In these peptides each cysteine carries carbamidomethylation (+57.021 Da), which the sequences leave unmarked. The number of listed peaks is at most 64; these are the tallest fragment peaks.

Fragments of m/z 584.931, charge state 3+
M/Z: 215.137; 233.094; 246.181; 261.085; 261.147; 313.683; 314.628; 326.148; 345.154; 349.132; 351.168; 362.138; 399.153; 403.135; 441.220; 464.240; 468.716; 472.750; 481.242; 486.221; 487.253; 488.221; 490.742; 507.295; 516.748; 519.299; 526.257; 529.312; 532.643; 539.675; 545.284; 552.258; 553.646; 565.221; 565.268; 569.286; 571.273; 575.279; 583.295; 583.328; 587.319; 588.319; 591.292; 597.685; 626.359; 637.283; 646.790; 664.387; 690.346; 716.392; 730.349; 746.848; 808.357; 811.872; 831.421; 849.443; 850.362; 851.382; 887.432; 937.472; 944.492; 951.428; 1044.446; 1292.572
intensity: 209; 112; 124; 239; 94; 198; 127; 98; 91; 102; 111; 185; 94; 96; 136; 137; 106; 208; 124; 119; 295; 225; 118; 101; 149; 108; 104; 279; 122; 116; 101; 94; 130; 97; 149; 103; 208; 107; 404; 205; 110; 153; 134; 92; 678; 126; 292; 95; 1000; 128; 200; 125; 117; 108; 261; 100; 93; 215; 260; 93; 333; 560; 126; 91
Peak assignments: 233.094 -> a2 | 261.085 -> b2 | 362.138 -> b3 | 487.253 -> y4 | 646.790 -> y11++ | 716.392 -> y6 | 746.848 -> y13++ | 831.421 -> y7 | 1292.572 -> y11
Candidates, best first:
* METVCDSVDTKPQDK	strong
PTMs: only the fixed ones | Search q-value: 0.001

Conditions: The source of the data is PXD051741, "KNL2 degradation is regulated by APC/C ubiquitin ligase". The sample was obtained from Arabidopsis thaliana. Recorded for this sample: extract: IgG bead affinity purification, in-gel tryptic digest. The digesting enzyme was trypsin. Instrument used: maXis.